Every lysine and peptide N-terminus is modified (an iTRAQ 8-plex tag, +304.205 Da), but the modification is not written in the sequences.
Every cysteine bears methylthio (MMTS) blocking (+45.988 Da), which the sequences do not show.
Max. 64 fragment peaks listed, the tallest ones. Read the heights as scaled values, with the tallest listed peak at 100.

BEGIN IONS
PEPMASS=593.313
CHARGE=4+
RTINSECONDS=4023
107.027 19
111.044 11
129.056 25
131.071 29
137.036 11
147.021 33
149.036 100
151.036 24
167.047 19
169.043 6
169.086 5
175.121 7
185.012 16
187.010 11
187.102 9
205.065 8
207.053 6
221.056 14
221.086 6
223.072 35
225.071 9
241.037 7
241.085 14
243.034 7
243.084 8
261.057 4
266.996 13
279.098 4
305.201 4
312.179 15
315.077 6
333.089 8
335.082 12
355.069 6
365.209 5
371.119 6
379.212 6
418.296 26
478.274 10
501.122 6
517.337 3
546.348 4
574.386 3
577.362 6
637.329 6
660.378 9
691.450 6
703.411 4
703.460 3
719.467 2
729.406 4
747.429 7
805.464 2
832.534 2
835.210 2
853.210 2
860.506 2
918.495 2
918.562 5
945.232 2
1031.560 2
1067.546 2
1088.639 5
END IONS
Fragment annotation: 175.121 = y1; 312.179 = y2; 637.329 = y5; 418.296 = b1; 574.386 = b3
Possible sequences:
- IVGELEQMVSEDVPLDHR (0.90)
Modified residues: only the fixed ones
Chemical formula: C95[13C]7H168N27[15N]O34S
Theoretical neutral mass: 2369.2204 Da
Share of listed intensity explained: 9%
Backbone bonds with an ion: 5 of 17
From protein: Vigilin (HDLBP, Q00341)
Protein positions: 1120-1137
Taxon: Homo sapiens
Precursor neutral mass: 2369.223 Da

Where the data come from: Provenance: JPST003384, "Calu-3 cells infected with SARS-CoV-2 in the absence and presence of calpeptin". The biological source of the sample is Homo sapiens. Experimental condition: strain: Calu-3; material: cells. The protease used was trypsin. Instrument for these spectra: TripleTOF 5600.